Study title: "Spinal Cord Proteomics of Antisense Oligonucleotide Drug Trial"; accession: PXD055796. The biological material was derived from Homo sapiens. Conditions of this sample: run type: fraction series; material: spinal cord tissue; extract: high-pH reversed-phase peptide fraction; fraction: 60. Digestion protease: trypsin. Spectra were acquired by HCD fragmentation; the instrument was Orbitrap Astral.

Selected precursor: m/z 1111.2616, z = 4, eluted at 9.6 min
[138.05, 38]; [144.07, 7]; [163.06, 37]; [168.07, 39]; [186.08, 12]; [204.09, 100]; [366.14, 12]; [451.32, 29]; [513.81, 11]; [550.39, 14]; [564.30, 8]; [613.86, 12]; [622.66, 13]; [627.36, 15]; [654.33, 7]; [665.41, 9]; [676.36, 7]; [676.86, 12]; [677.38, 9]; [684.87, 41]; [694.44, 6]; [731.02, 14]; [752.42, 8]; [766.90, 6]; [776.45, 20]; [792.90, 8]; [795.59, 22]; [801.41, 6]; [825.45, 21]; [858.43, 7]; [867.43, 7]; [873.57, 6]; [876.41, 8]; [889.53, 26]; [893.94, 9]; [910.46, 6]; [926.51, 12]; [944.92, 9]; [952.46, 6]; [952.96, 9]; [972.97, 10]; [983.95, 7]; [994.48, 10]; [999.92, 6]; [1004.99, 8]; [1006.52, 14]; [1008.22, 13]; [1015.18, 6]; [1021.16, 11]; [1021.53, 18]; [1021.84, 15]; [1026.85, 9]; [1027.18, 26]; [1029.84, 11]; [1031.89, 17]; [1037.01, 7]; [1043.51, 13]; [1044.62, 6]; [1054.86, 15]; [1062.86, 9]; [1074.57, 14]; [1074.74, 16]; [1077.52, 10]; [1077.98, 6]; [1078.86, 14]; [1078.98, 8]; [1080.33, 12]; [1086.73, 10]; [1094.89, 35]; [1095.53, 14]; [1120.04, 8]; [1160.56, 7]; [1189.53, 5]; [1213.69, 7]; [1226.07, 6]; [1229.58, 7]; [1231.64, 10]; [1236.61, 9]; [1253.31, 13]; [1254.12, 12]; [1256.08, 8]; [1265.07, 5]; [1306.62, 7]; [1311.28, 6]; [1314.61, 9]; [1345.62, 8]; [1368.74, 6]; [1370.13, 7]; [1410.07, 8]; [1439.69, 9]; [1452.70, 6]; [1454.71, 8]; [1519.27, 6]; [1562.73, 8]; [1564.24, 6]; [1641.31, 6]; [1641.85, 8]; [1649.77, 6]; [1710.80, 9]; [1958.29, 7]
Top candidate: (tmtpro)-DGSIVIHNLDYSDNGTFTC(cam)DVK(tmtpro) with an N-glycan of about 1362 Da, composition not settled, taking the precursor as the M+1 isotope peak
Assignment confidence: 90%
Fragment assignments: 451.32: y1 +K(tmtpro), 550.39: y2 +V, 665.41: y3 +D, 825.45: y4 +C(cam), 926.51: y5 +T, 1231.64: y8 +GTF, 1710.80: y12, 564.30: b3 +(tmtpro)-DGS, 677.38: b4 +I, 776.45: b5 +V, 889.53: b6 +I, 627.36: b9^2 +HNL, 1368.74: b10 +D, 684.87: b10^2, 867.43: b13^2 +YSD, 952.96: b15^2 +NG, 1265.07: b20^2, 1314.61: b21^2 +V, 676.36: b10-NH3^2, 801.41: b12-NH3^2, 858.43: b13-H2O^2, 994.48: b16-H2O^2, 1256.08: b20-H2O^2, 138.05: oxonium HexNAc fragment, 144.07: oxonium HexNAc fragment, 168.07: oxonium HexNAc-2H2O, 186.08: oxonium HexNAc-H2O, 204.09: oxonium HexNAc, 366.14: oxonium HexHexNAc, 1026.85: Y0^3, 1641.31: Y1^2, 676.86: b10-NH3^2 M+1, 1027.18: Y0^3 M+1